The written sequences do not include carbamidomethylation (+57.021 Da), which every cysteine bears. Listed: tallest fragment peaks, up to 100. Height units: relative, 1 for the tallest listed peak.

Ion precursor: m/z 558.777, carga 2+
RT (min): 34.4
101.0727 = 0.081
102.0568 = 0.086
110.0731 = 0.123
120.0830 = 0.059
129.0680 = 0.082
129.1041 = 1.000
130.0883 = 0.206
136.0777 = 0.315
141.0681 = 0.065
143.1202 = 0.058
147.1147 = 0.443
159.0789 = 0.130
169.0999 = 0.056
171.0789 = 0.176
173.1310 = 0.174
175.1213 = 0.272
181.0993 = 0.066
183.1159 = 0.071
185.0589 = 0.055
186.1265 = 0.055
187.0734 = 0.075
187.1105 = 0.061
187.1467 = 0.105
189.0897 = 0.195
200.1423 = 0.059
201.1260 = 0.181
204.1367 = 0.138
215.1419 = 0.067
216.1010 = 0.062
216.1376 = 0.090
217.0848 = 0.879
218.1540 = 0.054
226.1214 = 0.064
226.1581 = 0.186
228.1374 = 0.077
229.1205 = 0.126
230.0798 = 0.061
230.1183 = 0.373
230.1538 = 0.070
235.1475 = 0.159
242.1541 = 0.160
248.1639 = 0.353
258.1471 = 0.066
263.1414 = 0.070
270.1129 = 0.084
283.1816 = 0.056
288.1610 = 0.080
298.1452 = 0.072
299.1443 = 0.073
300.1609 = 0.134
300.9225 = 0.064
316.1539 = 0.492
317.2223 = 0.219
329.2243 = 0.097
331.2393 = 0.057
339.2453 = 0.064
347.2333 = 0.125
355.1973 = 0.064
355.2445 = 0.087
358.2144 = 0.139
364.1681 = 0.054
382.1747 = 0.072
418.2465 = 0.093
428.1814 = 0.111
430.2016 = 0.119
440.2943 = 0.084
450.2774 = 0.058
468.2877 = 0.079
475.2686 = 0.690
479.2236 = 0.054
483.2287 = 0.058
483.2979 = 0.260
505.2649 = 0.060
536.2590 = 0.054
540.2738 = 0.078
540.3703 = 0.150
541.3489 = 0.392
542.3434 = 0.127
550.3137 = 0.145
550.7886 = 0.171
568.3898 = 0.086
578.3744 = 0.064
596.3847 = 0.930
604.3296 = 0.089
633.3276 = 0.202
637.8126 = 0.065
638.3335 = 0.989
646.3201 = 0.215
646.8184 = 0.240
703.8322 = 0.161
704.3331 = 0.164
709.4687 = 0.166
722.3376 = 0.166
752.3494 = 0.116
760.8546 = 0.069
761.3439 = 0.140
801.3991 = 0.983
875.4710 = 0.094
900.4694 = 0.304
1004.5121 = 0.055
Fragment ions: 175.12 y1 +R, 418.25 y4 +GVS, 475.27 y5 +G, 638.33 y6 +Y, 801.40 y7 +Y, 900.47 y8 +V, 217.08 b2 +TD, 316.15 b3 +V, 479.22 b4 +Y, 298.15 b3-H2O, 189.09 a2, 288.16 a3, 483.23 VYYG internal, 136.08 imm Y
Leading candidate: TDVYYGGVSR [secure, 99%]
Molecular formula: C49H73N13O17 | Theoretical neutral mass: 1115.5247 Da | Bond coverage: 6 of 9 | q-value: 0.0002 | Taxon: Carnobacterium divergens | Residues the ladder does not order: T1-D2, G7-S9

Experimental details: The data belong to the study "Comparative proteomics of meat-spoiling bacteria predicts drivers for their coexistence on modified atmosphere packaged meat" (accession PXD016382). Recorded for this sample: material: bacterial cells; medium: meat simulation medium; time: exponential growth phase. Digest: trypsin. Note that the data were acquired on Q Exactive HF-X with HCD fragmentation.